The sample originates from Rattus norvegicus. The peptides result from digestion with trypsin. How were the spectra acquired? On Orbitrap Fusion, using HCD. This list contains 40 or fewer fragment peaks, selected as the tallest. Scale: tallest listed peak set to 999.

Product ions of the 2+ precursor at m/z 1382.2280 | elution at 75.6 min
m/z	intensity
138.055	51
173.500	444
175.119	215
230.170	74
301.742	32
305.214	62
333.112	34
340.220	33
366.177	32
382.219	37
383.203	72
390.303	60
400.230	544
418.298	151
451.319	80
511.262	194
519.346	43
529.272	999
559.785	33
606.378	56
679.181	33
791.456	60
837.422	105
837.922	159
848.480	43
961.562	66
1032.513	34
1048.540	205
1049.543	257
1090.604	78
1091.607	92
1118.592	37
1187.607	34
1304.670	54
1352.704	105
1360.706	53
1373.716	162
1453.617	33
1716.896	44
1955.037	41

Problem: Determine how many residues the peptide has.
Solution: Peptide length = 22 residues.

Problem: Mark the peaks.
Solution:
175.119,y1
400.230,y3
529.272,y4
1048.540,y9
837.422,y14^2
418.298,b1
519.346,b2
606.378,b3
791.456,b5
848.480,b6
961.562,b7
1090.604,b8
382.219,y3-H2O
383.203,y3-NH3
511.262,y4-H2O
1187.607,y10-NH3
390.303,a1
1373.716,parent-NH3^2
305.214,whole tag
837.922,y14^2 13C
1049.543,y9 13C
1091.607,b8 13C

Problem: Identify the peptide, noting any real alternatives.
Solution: (+304.21)-LTSGQGLEGPWERPPPLDEPQR [firm, 99%]